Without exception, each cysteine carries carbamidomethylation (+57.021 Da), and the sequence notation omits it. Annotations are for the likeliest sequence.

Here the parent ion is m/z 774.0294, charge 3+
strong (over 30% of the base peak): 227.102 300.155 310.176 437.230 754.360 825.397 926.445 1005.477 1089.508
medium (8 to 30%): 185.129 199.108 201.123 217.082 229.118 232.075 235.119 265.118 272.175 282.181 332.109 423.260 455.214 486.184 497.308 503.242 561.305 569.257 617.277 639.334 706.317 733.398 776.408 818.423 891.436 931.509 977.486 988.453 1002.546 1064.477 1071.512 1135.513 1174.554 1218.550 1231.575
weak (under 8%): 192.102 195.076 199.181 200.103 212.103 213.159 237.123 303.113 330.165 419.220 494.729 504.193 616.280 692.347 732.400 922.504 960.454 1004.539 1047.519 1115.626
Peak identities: y2 +YK 310.18, y3 +I 423.26, y5 +SE 639.33, y6 +D 754.36, y7 +A 825.40, y8 +T 926.45, y9 +Y 1089.51, y10 +E 1218.55, b3 +WIH 437.23, b6 +PEI 776.41, b7 +D 891.44, b8 +N 1005.48, b8²⁺ 503.24, b10 +PE 1231.58, y8-NH3²⁺ 455.21, y12-H2O²⁺ 706.32, b3-H2O 419.22, b8-NH3 988.45, b8-NH3²⁺ 494.73, a2 272.18, a8 977.49, int(PE-CO) 199.11, int(ID-CO) 201.12, int(NP) 212.10, int(SE) 217.08, int(PE) 227.10, int(ID) 229.12, int(HP) 235.12, int(YT-CO) 237.12, int(YT) 265.12, int(SEI) 330.17, int(DSE) 332.11, int(PEIDN) 569.26
Assignment: WIHPEIDNPEYTADSEIYK
Estimated confidence: almost certain
Modifications: none | Molecular formula: C106H150N24O35 | Mass error: -1.4 ppm | Intensity explained: 69% | Bond coverage: 12 of 18 | Protein match: Calreticulin (A0A8P4GRU2) | Species: Dicentrarchus labrax | Observed mass: 2319.066 Da | Order not fixed by the main ion series: W1-H3, P4-I6, S15-E16, Y18-K19

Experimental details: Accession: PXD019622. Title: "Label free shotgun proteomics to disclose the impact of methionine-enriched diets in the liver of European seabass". organism=Dicentrarchus labrax. Conditions of this sample: material: liver; time: 85 days of feeding. Peptides were produced with trypsin as the protease. The instrument used was Q Exactive.